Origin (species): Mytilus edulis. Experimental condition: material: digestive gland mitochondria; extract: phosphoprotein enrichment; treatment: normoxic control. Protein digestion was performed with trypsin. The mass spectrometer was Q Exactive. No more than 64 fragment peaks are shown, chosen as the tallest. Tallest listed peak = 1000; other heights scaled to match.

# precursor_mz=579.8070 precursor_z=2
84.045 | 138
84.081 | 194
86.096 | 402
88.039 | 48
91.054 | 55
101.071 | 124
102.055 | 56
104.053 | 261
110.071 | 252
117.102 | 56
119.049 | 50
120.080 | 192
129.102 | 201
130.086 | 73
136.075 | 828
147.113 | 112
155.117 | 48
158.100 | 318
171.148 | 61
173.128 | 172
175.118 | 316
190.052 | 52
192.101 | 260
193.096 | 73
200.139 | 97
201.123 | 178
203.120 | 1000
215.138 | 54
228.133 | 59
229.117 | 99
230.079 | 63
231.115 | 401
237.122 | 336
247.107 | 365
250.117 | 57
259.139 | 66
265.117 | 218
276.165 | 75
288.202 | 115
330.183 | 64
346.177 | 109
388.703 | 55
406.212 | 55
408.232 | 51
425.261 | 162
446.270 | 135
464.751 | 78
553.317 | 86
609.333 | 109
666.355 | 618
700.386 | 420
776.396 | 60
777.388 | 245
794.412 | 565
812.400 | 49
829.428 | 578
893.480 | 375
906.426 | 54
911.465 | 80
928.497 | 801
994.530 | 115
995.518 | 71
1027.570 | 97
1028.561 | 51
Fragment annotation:
175.118: y1 +R
288.202: y2 +L
425.261: y3 +H
553.317: y4 +Q
700.386: y5 +F
829.428: y6 +E
928.497: y7 +V
464.751: y7++
1027.570: y8 +V
231.115: b2 +MV
330.183: b3 +V
408.232: y3-NH3
812.400: y6-NH3
406.212: y6-H2O++
911.465: y7-NH3
203.120: a2
201.123: int(VE-CO)
229.117: int(VE)
84.045: Imm-E-H2O
86.096: Imm-L/I
101.071: Imm-Q
102.055: Imm-E
104.053: Imm-M
110.071: Imm-H
120.080: Imm-F
Best candidate: MVVEFQHLR, probability 0.99
Chemical formula: C52H83N15O13S
Precursor error: -1.8 ppm
Matched intensity: 48%
Cleavages seen: 8 of 8
Protein match: ATPeV0D (MEDL_29133, A0A8S3S0H0)
Precursor neutral mass: 1157.599 Da